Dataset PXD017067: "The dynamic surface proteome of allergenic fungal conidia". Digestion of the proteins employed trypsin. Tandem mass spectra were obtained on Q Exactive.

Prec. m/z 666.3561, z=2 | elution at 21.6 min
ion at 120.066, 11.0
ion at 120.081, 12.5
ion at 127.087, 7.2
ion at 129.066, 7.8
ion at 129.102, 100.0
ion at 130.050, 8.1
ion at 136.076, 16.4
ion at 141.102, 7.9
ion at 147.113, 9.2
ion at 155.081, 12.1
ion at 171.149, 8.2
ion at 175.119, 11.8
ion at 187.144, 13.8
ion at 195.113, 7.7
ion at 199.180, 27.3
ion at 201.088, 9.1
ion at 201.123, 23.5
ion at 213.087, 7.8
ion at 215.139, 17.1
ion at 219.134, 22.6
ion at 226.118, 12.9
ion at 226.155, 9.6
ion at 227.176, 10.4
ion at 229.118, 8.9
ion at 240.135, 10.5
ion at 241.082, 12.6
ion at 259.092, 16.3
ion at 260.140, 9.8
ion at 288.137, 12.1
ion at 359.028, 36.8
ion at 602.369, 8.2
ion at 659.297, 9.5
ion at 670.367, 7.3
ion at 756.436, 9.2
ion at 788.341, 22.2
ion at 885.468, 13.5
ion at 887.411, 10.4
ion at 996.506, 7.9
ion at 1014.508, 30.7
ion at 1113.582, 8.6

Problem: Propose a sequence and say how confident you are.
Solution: ILKENSAEEVVT (prob. 0.99)

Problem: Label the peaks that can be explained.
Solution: {"120.066": "y1", "199.180": "a2", "201.123": "y2-H2O", "219.134": "y2", "227.176": "b2", "756.436": "b7", "885.468": "b8", "996.506": "b9-H2O", "1014.508": "b9", "1113.582": "b10"}

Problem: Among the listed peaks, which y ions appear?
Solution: y1 and y2.

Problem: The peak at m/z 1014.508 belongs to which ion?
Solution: m/z 1014.508 represents b9, namely the first 9 residues (ILKENSAEE), charge 1+.

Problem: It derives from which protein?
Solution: Mannitol-1-phosphate 5-dehydrogenase (Q6UQ76, Alternaria alternata), residues 353 to 364 (not unique: other genes encoding it, 1).

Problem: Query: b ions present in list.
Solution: b2, b7, b8, b9 and b10.